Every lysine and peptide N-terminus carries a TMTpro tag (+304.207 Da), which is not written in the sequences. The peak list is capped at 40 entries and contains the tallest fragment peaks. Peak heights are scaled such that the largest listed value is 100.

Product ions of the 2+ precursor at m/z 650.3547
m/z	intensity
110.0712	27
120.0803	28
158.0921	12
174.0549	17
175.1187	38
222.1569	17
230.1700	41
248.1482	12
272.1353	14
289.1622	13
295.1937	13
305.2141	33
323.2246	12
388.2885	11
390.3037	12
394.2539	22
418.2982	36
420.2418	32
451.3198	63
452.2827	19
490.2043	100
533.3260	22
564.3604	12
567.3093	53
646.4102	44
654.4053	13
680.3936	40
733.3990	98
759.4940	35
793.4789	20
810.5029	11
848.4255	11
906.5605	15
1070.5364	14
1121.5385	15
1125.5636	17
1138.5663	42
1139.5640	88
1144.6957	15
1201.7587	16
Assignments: y1 175.1187, y2 289.1622, y5 733.3990, y6 848.4255, b1 452.2827, b2 567.3093, b3 680.3936, b4 793.4789, y1-17 158.0921, y2-17 272.1353, y3-17 490.2043, Imm-F 120.0803, cleaved tag 305.2141
Rank 1: FDLIW[Dioxidation]NR
How sure: 90%
Modifications: dioxidation on W5; Error: +0.4 ppm; Share of listed intensity explained: 42%; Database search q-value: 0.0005; Protein's organism: Mus musculus; Precursor neutral mass: 1298.695 Da; Residues whose order the peaks leave open: none

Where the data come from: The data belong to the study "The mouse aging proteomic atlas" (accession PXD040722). The origin of the sample is Mus musculus. Experimental condition: strain: C57BL/6J; genotype: wild type; mixed in run: ages 6, 15, 24 and 30 months. Proteolytic enzyme: trypsin. Instrument for these spectra: Orbitrap Fusion Lumos.